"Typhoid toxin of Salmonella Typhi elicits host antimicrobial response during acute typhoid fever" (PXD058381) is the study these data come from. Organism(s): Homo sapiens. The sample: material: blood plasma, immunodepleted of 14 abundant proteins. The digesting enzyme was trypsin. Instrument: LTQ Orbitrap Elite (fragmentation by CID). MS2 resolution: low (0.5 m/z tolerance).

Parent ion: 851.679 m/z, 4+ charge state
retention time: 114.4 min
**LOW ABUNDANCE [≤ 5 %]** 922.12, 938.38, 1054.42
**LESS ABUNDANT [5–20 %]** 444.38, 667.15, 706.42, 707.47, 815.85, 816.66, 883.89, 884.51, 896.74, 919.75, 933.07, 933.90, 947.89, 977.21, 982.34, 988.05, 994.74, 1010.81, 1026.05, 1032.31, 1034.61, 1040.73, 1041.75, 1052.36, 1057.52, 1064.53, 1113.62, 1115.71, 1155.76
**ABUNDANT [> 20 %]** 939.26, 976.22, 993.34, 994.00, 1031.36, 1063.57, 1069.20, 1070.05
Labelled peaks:
  1069.20 y_28(3+)
  993.34 y_26(3+)
  976.22 y_18(2+)
  939.26 y_25(3+) or y_17-NH3(2+)
  706.42 y_6
  1040.73 y_19(2+)
  444.38 y_4
  1034.61 y_9
  919.75 y_8
  667.15 y_12(2+)
  707.47 y_6+i
Interpretation: AQNLYQELLTQEGQASFQGLKDNVFDGLVR, carrying a sodium ion in place of a proton (+21.982 Da) at an undetermined site 40%
Observed mass: 3402.687 Da